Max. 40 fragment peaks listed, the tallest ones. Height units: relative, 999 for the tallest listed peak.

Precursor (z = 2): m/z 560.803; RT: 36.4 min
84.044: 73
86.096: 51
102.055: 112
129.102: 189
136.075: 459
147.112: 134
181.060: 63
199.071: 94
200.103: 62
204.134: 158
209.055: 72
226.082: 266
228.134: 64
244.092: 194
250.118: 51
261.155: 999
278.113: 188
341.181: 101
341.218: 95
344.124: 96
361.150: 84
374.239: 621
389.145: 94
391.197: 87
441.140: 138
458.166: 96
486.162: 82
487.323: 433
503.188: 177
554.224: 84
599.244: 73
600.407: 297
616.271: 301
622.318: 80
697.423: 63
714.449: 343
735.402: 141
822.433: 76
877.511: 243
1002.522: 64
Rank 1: NEFKDLLNK
Est. probability: 99%
Modified residues: none; Formula: C50H81N13O16; Explained intensity: 54%; Cleavages seen: 5 of 8; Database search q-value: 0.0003; Organism: Prevotella intermedia
Peak annotations: 84.044 imm(E-H2O), 86.096 imm(L/I), 102.055 imm(E), 129.102 y1-H2O, 147.112 y1, 226.082 b2-H2O, 228.134 int. LN, 244.092 b2, 261.155 y2, 341.218 int. LLN, 374.239 y3, 391.197 int. FKD, 487.323 y4, 616.271 b5-H2O, 877.511 y7

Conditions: Sample from Prevotella intermedia ATCC 25611 = DSM 20706. The digesting enzyme was trypsin. Spectra were acquired on Orbitrap Fusion Lumos.